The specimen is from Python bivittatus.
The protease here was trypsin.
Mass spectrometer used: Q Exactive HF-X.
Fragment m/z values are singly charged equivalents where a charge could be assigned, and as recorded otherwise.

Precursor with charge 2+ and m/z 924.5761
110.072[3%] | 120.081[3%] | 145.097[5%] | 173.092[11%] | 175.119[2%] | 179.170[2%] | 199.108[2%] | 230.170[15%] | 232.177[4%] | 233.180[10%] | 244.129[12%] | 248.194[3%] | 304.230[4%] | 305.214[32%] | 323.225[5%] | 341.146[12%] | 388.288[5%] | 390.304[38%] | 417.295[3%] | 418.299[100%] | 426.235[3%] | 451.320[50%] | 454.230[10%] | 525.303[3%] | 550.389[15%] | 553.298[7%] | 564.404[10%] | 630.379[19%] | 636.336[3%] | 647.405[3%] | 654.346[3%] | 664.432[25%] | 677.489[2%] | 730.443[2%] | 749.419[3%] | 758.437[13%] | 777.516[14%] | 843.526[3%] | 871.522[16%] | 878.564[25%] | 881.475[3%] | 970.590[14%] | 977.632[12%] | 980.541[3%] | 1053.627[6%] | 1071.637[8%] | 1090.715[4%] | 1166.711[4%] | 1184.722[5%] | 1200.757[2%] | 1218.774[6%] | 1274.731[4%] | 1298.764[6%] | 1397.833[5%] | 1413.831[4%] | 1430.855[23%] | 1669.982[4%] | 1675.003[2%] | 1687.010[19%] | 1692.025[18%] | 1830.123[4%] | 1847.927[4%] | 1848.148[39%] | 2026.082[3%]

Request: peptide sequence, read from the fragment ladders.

For the precursor at m/z 924.5761 in charge state 2+, the neutral mass is 1847.138 Da.

y-ion series, C-terminus onward, starting at 19.018 (water plus a proton):
y1 451.320: +432.302 = K(+304.21)
y2 550.389: +99.069 = V
y3 664.432: +114.043 = N
y4 777.516: +113.084 = L/I
y5 878.564: +101.048 = T
y6 977.632: +99.068 = V
y7 1090.715: +113.083 = L/I
y8 1218.774: +128.059 = Q
y10 1430.855: +212.081 = tentatively D + P, order unknown
The gap from the last y ion to the whole peptide (MH+) is 417.29, which corresponds to L/I with the terminal +304.21

Take a proton (1.007) as the start and read the b series from the N-terminus:
b1 418.299: +417.292 = L/I with the terminal +304.21
b3 630.379: +212.080 = tentatively D + P, order unknown
b4 758.437: +128.058 = Q
b5 871.522: +113.085 = L/I
b6 970.590: +99.068 = V
b7 1071.637: +101.047 = T
b8 1184.722: +113.085 = L/I
b9 1298.764: +114.042 = N
b10 1397.833: +99.069 = V
The gap from the last b ion to the whole peptide (MH+, less water) is 432.30, which corresponds to K(+304.21)

Sequence with mass gaps: (+304.21)-L(212.080 Da)QLVTLNVK(+304.21). L is written for L/I.

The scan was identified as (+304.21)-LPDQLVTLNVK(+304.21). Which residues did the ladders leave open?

- PD: calculated 212.080, observed 212.080
Calculated mass 1847.138 Da; observed 1847.138 Da.

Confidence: 99%
Interpreted peaks: 305.214 (whole tag) | 341.146 (internal-PDQ) | 390.304 (a(1)) | 418.299 (b(1)) | 451.320 (y(1)) | 454.230 (internal-PDQL) | 550.389 (y(2)) | 553.298 (internal-PDQLV) | 630.379 (b(3)) | 647.405 (y(3)-NH3) | 654.346 (internal-PDQLVT) | 664.432 (y(3)) | 730.443 (a(4)) | 758.437 (b(4)) | 777.516 (y(4)) | 843.526 (a(5)) | 871.522 (b(5)) | 878.564 (y(5)) | 970.590 (b(6)) | 977.632 (y(6)) | 1053.627 (b(7)-H2O) | 1071.637 (b(7)) | 1090.715 (y(7)) | 1166.711 (b(8)-H2O) | 1184.722 (b(8)) | 1200.757 (y(8)-H2O) | 1218.774 (y(8)) | 1298.764 (b(9)) | 1397.833 (b(10)) | 1413.831 (y(10)-NH3) | 1430.855 (y(10)) | 1848.148 (precursor)